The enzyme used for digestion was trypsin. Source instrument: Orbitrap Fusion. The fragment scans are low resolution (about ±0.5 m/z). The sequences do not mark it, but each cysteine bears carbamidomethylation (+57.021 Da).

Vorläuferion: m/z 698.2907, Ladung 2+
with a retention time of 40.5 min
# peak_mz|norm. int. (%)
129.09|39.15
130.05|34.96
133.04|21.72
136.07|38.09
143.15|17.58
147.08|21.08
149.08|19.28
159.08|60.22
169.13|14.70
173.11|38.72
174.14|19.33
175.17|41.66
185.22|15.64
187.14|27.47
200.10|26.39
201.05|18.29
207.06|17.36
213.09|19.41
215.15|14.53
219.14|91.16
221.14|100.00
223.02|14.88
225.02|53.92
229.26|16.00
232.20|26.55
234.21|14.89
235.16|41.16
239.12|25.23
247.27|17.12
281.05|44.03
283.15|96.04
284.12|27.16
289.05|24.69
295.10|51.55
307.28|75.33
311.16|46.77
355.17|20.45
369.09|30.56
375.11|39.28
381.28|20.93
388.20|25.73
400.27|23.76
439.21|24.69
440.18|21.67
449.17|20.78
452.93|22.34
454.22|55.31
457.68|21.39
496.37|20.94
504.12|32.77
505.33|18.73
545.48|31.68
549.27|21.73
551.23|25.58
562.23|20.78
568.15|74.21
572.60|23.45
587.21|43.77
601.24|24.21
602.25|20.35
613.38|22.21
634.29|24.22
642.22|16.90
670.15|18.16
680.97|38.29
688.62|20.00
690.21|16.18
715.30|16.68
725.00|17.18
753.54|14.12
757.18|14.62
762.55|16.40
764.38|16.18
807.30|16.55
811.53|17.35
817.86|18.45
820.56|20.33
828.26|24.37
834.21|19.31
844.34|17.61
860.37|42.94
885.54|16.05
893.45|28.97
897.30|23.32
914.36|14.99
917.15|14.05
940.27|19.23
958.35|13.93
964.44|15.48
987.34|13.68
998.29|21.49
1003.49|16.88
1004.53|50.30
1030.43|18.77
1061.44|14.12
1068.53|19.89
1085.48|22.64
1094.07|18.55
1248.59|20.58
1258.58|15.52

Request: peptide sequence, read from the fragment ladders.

Precursor record: m/z 698.2907 | charge 2+ | neutral mass 1394.567 Da.

y ions: C-terminus first, starting mass water plus a proton (19.018):
y1 147.08: +128.06 = K/Q
y2 307.28: +160.20 = C(+57.02)
y3 454.22: +146.94 = F
y 1085.48: +631.26 = a gap (residues unknown)
y 1248.59: +163.11 = Y
From: last y ion; to: whole peptide (MH+); difference: 146.98 = maybe F, or M(+15.99)

The b ions, taken from the N-terminus, build up from a proton (1.007):
b2 311.16: +310.15 = a gap that may be F + Y, or M(+15.99) + Y (this step gives no order)
b3 439.21: +128.05 = K/Q
b5 715.30: +276.09 = a gap that may be E + F, or E + M(+15.99), or L/I + Y (this step gives no order)

Across the two ladders, b 715.30 to the complement of y 454.22: 227.06 = a gap that may be A + R, or K/Q + V, or L/I + N (this step gives no order)

So far the sequence reads (146.98 Da)Y(K/Q)(276.09 Da)(227.06 Da)FC(K/Q), with masses in place of the unread parts.

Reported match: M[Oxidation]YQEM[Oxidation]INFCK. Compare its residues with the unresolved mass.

146.98 Da is M[Oxidation], whose residues add up to 147.035.
276.09 Da is EM[Oxidation], whose residues add up to 276.078.
227.06 Da is IN, whose residues add up to 227.127.
Whole peptide: calculated 1394.567 Da, measured 1394.567.

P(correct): 0.99
Peaks accounted for: 129.09 = y1-H2O, 136.07 = immonium Y, 147.08 = y1, 283.15 = a2, 289.05 = y2-H2O, 307.28 = y2, 311.16 = b2, 439.21 = b3, 454.22 = y3, 551.23 = b4-NH3 or y4-NH3, 568.15 = y4 or b4, 715.30 = b5, 828.26 = y6 or b6, 1085.48 = y8, 1248.59 = y9